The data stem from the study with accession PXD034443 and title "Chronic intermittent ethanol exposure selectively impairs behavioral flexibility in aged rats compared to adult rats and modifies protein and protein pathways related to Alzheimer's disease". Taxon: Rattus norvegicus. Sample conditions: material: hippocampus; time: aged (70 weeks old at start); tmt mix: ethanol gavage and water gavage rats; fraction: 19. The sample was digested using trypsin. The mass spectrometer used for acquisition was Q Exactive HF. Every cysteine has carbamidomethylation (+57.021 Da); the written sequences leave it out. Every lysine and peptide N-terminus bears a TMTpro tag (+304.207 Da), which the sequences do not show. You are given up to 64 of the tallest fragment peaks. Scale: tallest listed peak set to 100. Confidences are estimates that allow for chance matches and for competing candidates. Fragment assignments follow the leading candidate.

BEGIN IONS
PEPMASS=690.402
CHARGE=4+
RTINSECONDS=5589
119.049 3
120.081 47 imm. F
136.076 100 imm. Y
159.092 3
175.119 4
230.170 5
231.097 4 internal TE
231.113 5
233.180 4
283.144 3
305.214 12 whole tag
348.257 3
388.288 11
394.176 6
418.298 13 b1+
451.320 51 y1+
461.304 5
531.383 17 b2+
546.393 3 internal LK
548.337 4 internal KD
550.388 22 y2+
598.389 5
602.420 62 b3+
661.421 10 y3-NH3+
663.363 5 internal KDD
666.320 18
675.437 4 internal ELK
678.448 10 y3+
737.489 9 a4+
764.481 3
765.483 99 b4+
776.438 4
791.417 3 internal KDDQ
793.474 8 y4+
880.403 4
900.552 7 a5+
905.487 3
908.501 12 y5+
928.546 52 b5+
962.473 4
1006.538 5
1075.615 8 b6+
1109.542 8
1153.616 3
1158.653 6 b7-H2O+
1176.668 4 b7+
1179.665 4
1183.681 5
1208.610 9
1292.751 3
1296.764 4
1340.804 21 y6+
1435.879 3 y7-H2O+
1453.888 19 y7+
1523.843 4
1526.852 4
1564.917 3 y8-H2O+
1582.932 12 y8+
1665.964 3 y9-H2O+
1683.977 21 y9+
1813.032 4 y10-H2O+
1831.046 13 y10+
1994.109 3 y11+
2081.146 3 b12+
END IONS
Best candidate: LLAYYFTELKDDQVK (confidence 99%)
Modified residues: only the fixed ones; Chemical formula: C111[13C]21H207N21[15N]6O35; Calculated mass: 2757.5775 Da; Bond coverage: 14 of 14; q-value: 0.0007; Protein: Hexokinase-1 (Hk1, P05708); Position in protein: 6-20; Taxon: Rattus norvegicus; Precursor neutral mass: 2757.579 Da; Termini: one end was not made by the enzyme; Order taken from the database: none